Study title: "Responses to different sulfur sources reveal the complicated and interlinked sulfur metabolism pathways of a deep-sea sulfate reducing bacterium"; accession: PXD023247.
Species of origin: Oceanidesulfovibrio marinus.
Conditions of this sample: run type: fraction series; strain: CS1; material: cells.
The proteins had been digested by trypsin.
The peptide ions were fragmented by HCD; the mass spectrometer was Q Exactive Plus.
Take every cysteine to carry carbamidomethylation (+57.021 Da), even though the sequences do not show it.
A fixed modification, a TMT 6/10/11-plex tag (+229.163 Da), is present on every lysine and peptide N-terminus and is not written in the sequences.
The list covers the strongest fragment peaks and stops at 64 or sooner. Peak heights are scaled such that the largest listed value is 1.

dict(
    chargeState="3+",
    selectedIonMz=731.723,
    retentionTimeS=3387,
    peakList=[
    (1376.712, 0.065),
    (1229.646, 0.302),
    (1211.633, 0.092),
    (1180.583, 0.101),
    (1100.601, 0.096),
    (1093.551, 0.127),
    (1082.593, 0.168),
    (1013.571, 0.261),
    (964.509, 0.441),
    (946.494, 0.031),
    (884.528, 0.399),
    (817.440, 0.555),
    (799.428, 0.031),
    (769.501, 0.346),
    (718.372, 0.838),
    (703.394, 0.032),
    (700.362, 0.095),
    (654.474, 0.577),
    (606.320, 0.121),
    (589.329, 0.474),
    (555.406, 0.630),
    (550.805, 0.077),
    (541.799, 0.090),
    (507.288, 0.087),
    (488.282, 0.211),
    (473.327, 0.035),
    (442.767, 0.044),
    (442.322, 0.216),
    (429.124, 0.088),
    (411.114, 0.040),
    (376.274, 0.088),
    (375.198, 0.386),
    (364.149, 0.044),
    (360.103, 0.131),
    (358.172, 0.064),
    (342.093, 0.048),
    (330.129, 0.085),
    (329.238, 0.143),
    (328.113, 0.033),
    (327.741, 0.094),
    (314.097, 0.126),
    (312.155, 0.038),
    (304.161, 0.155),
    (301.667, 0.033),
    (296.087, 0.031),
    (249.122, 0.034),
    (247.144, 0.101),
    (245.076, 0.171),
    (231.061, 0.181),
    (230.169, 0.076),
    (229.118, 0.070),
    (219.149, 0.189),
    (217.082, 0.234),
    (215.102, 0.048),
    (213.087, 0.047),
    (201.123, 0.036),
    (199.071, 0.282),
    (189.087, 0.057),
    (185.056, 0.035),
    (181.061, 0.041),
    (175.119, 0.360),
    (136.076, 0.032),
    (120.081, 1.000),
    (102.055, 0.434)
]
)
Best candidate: VLLVDDESEFVETLAER - 99%
Elemental formula: C94[13C]4H158N21[15N]O34 | Calculated monoisotopic mass: 2192.1415 Da | Intensity explained: 89% | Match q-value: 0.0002 | Protein: Response regulator (DQK91_19355, A0A6P1ZB02) | Protein positions: 7-23 | Precursor neutral mass: 2192.147 Da | Residues the ladder does not order: none
Labelled peaks: 102.06 (immonium E), 120.08 (immonium F), 175.12 (y1), 189.09 (ES-CO internal), 199.07 (ES-H2O internal), 201.12 (VE-CO internal), 215.10 (VD internal), 217.08 (ES internal), 219.15 (FV-CO internal), 229.12 (VE internal), 230.17 (intact tag), 231.06 (DD internal), 245.08 (DE internal), 247.14 (FV internal), 304.16 (y2), 329.24 (b1), 330.13 (VDD internal), 342.09 (DDE-H2O internal), 358.17 (y3-NH3), 360.10 (DDE internal), 364.15 (SEF internal), 375.20 (y3), 442.32 (b2), 488.28 (y4), 555.41 (b3), 589.33 (y5), 654.47 (b4), 700.36 (y6-H2O), 718.37 (y6), 769.50 (b5), 799.43 (y7-H2O), 817.44 (y7), 884.53 (b6), 946.49 (y8-H2O), 964.51 (y8), 1013.57 (b7), 1082.59 (b8-H2O), 1093.55 (y9), 1100.60 (b8), 1180.58 (y10), 1211.63 (b9-H2O), 1229.65 (b9), 1376.71 (b10)